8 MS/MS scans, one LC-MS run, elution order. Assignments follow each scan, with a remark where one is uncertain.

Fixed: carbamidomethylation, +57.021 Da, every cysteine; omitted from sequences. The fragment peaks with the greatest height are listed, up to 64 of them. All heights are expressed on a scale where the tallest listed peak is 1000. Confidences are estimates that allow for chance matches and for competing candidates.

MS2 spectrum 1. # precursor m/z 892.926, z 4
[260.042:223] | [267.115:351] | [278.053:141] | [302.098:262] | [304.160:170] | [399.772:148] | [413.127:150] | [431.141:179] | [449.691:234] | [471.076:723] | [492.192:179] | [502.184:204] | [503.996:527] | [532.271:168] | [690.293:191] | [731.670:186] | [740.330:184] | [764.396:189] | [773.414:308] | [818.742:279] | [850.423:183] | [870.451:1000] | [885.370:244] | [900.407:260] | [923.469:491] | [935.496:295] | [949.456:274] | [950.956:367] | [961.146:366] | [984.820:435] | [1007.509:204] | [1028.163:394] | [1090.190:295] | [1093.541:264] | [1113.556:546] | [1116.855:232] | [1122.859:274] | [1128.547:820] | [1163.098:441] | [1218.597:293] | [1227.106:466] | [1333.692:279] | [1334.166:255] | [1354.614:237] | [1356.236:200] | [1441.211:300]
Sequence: SVN[+0.9840]GEEANTNVQVDENKPDQEQQLKQLVEER
Posterior probability: 70%
Not ruled out: SVNGEEANTN[+0.9840]VQVDENKPDQEQQLKQLVEER (confidence 10%); SVNGEEAN[+0.9840]TNVQVDENKPDQEQQLKQLVEER (confidence 5%)
Peak identities (first sequence):
- 302.10: internal-N[+0.9840]GE
- 304.16: y2
- 431.14: internal-N[+0.9840]GEE
- 532.27: y4
- 764.40: y12++
- 773.41: y6
- 870.45: y14++
- 885.37: b9-H2O
- 961.15: y24+++
- 984.82: y25+++
- 1113.56: y18++
- 1163.10: y19++
- 1218.60: y20-NH3++
- 1227.11: y20++
- 1333.69: y22++
- 1441.21: y24++

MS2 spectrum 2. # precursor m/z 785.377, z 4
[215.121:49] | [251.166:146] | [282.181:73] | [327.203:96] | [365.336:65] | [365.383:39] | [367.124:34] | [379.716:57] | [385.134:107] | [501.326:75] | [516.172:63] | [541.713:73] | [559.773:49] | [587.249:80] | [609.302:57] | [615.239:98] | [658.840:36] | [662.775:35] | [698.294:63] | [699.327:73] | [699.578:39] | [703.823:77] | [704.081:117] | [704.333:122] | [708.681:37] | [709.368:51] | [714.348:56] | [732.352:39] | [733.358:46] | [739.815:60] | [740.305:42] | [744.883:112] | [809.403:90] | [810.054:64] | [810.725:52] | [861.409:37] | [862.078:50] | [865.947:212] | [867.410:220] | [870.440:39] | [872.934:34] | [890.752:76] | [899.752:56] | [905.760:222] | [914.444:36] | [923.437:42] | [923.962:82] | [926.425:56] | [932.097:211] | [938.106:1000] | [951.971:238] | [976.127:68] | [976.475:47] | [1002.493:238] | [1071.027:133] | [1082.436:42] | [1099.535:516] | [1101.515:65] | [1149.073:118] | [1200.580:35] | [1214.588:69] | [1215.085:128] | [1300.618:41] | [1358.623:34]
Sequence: VNLPN[+0.9840]GDMVGHTGDIEATVVACEAADRAVR
Posterior probability: 90%
Modifications: deamidation on N5
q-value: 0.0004
Peak identities:
- 251.17: y4++
- 327.20: b3
- 379.72: y7++
- 385.13: internal-PN[+0.9840]GD
- 501.33: y4
- 516.17: internal-PN[+0.9840]GDM
- 559.77: y10++
- 609.30: y11++
- 658.84: y12++
- 709.37: y13++
- 714.35: y20+++
- 733.36: y21+++
- 744.88: y14++
- 809.40: y15++
- 810.05: y23+++
- 865.95: y16++
- 867.41: y25+++
- 870.44: y8-NH3
- 905.76: y26+++
- 923.44: b9-H2O
- 932.10: b27+++
- 938.11: y27+++
- 951.97: y18++
- 1002.49: y19++
- 1071.03: y20++
- 1099.54: y21++
- 1101.52: y10-NH3
- 1149.07: y22++
- 1200.58: y11-NH3
- 1214.59: y23++
- 1215.09: y23++ M+1
- 1300.62: y25++

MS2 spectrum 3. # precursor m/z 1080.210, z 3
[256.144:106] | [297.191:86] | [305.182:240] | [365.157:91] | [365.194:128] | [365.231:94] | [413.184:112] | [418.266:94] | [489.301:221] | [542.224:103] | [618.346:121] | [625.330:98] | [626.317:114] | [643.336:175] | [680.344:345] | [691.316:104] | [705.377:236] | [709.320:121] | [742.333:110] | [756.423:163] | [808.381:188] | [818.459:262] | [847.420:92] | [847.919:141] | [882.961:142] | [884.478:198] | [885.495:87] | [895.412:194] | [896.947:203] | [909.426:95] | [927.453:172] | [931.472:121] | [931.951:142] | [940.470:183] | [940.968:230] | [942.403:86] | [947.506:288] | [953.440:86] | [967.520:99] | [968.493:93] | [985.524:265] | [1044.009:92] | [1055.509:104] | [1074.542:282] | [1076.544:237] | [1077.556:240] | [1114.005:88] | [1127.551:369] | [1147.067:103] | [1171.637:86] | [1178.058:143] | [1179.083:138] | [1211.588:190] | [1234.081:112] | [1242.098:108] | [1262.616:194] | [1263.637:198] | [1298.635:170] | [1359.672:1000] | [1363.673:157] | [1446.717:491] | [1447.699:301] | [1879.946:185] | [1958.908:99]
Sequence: LSANKELQTPAKEN[-17.0265]GEVSPWEELSEALSAK
Posterior probability: 65%
Peak identities:
- 297.19: internal-PAK
- 305.18: y3
- 413.18: internal-PWE
- 418.27: y4
- 489.30: y5
- 542.22: internal-PWEE
- 618.35: y6
- 625.33: b6-H2O
- 626.32: b6-NH3
- 643.34: b6
- 680.34: y12++
- 705.38: y7
- 742.33: internal-PWEELS
- 756.42: b7
- 818.46: y8
- 847.42: b16++
- 847.92: b16++ M+1
- 884.48: b8
- 896.95: b17++
- 931.47: b18-H2O++
- 931.95: b18-NH3++
- 940.47: b18++
- 940.97: b18++ M+1
- 947.51: y9
- 967.52: b9-H2O
- 968.49: b9-NH3
- 985.52: b9
- 1074.54: p-NH3+++
- 1076.54: y10
- 1077.56: y10 M+1
- 1127.55: y21++
- 1178.06: y22++
- 1242.10: y23++
- 1262.62: y11
- 1298.64: y24++
- 1359.67: y12
- 1446.72: y13
- 1879.95: b18

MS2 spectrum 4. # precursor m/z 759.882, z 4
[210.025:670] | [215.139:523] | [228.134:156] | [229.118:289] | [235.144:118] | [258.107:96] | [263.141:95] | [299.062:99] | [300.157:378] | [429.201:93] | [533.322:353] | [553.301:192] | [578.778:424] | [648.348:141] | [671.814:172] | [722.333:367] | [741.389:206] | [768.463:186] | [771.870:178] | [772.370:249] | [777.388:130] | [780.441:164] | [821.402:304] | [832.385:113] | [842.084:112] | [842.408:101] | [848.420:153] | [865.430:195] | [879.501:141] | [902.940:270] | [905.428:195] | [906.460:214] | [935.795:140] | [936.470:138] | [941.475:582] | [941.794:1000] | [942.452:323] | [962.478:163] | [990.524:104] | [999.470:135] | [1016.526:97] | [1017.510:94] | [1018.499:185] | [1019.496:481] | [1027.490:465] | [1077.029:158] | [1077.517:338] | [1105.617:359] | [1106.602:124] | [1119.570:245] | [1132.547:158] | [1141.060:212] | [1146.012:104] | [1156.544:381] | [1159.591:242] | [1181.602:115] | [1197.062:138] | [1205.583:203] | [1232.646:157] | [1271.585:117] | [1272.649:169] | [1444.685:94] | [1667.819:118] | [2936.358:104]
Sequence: not identified

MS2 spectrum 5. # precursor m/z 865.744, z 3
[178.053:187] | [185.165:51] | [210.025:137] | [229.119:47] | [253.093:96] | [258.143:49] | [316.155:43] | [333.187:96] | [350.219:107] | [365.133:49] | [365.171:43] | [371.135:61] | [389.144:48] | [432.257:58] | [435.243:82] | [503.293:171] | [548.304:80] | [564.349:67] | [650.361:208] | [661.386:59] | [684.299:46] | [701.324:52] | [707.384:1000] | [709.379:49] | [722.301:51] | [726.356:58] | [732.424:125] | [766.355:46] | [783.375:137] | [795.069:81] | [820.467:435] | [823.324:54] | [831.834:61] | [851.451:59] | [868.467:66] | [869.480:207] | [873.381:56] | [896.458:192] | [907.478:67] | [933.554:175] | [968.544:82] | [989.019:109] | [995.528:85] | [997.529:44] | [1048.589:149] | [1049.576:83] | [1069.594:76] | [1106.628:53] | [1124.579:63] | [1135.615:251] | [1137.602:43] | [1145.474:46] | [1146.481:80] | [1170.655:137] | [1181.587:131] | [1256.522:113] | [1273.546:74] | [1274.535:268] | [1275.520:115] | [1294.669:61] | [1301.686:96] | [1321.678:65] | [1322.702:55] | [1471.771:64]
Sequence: EGYTIHGN[+0.9840]TGDQWSDLLGFAVASR
Posterior probability: 85%
Modifications: deamidation on N8
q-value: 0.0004
Peak identities:
- 229.12: internal-DL
- 258.14: internal-VAS
- 333.19: y3
- 371.14: internal-WSD-H2O
- 389.14: internal-WSD
- 432.26: y4
- 503.29: y5
- 650.36: y6
- 701.32: b6
- 707.38: y7
- 722.30: b13-NH3++
- 820.47: y8
- 823.32: b15-NH3++
- 831.83: b15++
- 873.38: b8
- 933.55: y9
- 1048.59: y10
- 1135.62: y11
- 1146.48: b11
- 1256.52: b12-H2O
- 1274.54: b12
- 1321.68: y12

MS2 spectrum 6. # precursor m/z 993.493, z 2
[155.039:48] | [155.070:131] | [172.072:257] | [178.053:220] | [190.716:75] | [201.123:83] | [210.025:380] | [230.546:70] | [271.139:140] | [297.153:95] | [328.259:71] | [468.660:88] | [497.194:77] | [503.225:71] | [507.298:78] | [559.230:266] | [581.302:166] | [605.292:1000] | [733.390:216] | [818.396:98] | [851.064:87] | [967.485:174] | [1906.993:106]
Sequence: [+43.0058]-QVQCISFIAYKPPSFTG
Posterior probability: 40%
Peak identities:
- 172.07: b1
- 201.12: internal-IS
- 271.14: b2
- 559.23: b4
- 605.29: y6
- 733.39: y7
- 967.49: y9

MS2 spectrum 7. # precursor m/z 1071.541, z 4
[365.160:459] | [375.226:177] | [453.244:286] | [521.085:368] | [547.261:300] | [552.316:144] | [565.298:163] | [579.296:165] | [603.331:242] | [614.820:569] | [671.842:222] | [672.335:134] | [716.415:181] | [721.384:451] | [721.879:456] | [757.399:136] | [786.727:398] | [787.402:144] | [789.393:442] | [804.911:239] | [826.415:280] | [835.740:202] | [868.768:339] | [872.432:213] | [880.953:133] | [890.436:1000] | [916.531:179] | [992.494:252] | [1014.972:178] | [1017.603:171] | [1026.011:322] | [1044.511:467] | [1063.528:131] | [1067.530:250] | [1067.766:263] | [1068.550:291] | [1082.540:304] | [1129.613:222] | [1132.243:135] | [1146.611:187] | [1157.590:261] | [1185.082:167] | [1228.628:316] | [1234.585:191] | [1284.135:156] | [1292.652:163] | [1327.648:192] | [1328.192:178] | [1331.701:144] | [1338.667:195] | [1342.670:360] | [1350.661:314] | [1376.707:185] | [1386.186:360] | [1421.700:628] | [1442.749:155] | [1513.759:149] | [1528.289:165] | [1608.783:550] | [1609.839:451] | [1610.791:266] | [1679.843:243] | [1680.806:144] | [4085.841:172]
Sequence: none found

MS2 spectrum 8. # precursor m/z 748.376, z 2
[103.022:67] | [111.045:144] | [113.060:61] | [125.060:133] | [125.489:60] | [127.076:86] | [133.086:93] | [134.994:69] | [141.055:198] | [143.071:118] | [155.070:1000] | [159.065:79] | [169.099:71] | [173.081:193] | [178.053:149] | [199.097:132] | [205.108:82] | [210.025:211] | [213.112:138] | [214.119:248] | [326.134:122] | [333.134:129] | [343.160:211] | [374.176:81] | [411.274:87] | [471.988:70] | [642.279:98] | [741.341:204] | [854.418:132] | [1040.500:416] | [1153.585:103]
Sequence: VNEIWLPFELDV, carrying a sodium ion in place of a proton (+21.982 Da) at an undetermined site
Posterior probability: 40%
Peak identities:
- 214.12: b2
- 326.13: b3-NH3
- 343.16: b3
- 741.34: y6
- 854.42: y7
- 1040.50: y8
- 1153.59: y9

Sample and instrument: Species: Arabidopsis thaliana. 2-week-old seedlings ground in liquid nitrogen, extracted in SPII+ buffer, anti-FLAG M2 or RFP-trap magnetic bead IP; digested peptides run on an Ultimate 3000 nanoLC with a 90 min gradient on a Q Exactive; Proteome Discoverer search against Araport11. Sample details: strain: Col-0; material: seedlings; time: 2 weeks old. The digesting enzyme was trypsin. The mass spectrometer used was Q Exactive, with HCD as the fragmentation method.